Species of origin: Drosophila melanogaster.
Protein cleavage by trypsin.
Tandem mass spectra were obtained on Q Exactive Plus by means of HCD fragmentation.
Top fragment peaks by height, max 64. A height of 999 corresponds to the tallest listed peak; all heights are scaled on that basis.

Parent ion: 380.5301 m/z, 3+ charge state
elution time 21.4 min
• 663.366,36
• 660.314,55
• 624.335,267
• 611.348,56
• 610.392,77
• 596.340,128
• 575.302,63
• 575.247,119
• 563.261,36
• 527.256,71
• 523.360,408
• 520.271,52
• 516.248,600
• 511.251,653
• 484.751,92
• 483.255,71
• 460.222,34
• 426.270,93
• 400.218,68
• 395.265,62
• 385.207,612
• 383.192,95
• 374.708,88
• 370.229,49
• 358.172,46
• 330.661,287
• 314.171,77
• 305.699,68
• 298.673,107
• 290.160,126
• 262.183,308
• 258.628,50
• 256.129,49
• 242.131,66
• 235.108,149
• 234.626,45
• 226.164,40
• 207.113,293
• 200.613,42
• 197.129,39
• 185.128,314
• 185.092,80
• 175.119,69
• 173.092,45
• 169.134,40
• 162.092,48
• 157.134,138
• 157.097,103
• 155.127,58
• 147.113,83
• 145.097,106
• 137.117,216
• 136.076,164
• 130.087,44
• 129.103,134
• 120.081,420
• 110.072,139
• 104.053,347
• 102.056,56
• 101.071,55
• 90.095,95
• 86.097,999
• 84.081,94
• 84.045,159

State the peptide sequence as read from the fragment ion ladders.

With a charge of 3+, the precursor at m/z 380.5301 amounts to 1138.568 Da as a neutral molecule.

Reading the y ions from the C-terminus, with water plus a proton (19.018) as the start:
y1 185.128: +166.110 = R(+10.01)
y2 314.171: +129.043 = E
y3 385.207: +71.036 = A
y4 516.248: +131.041 = M
Last y -> MH+ (whole peptide): 623.33 = an unresolved gap

The b series goes from the N-terminus, and its starting value is a proton (1.007):
b? 383.192: +382.185 = an unresolved gap
b? 511.251: +128.059 = Q
b? 624.335: +113.084 = L/I

The steps fix [382.185 Da]QLMAER[Label:13C(6)15N(4)], where a mass stands for residues that they leave open. L is written for L/I.

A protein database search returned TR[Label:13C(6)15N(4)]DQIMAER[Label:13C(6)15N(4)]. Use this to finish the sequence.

Gap 382.185 -> TR[Label:13C(6)15N(4)]D (382.184)
The whole peptide comes to 1138.567 Da, against 1138.568 measured.

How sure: 99%
Annotated peaks:
- imm(L/I), 86.097
- b4, 511.251
- y3, 385.207
- y4, 516.248
- imm(M), 104.053
- y1, 185.128
- b5, 624.335
- imm(E-H2O), 84.045
- a5, 596.340
- b3, 383.192
- y2, 314.171
- a4, 483.255
- imm(E), 102.056
- imm(Q), 101.071
- y4 2+, 258.628
- b4 2+, 256.129